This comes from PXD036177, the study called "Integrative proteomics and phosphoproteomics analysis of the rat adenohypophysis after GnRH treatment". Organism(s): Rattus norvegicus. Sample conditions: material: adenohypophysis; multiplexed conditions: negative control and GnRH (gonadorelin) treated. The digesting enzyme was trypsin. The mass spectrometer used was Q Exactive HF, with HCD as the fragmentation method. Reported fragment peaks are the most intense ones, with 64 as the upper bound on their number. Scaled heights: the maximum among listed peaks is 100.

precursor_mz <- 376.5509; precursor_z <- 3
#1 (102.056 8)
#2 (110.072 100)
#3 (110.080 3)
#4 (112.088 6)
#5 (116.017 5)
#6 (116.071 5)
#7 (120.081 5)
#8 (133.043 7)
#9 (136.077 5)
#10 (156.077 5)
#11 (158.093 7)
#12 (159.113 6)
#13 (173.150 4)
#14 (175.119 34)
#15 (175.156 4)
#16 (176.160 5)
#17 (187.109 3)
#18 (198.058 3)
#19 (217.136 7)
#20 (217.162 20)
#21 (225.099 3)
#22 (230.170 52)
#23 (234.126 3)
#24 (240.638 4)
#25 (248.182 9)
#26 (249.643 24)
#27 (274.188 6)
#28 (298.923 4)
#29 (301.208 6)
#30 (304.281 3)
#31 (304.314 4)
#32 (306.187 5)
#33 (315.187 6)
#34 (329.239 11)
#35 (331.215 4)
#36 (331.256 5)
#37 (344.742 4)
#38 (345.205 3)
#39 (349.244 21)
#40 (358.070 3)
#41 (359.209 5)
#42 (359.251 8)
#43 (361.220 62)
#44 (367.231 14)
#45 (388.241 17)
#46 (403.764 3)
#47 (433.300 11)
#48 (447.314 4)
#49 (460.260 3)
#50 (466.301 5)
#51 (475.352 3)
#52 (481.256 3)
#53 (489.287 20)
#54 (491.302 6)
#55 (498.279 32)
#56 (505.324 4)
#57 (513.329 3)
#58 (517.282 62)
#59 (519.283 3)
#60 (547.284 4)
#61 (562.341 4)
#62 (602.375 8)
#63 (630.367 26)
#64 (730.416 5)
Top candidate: (+229.16)-ASELHSVR
Conf.: firm, 99%
Alternatives: nothing close
Molecular formula: C45[13C]4H83N14[15N]O15; Precursor mass error: +1.0 ppm; Explained intensity: 67%; Bond coverage: 7 of 7; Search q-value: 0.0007; Observed mass: 1126.631 Da; Order taken from the database: none
Assignments: 102.056 E immonium; 110.072 H immonium; 112.088 R-NH3 immonium; 158.093 y1-NH3+; 159.113 internal SV-CO; 175.119 y1+; 187.109 internal SV; 225.099 internal HS; 230.170 intact tag; 240.638 y4-H2O++; 249.643 y4++; 274.188 y2+; 301.208 b1+; 306.187 y5++; 361.220 y3+; 388.241 b2+; 481.256 y4-NH3+; 489.287 a3+; 498.279 y4+; 517.282 b3+; 602.375 a4+; 630.367 b4+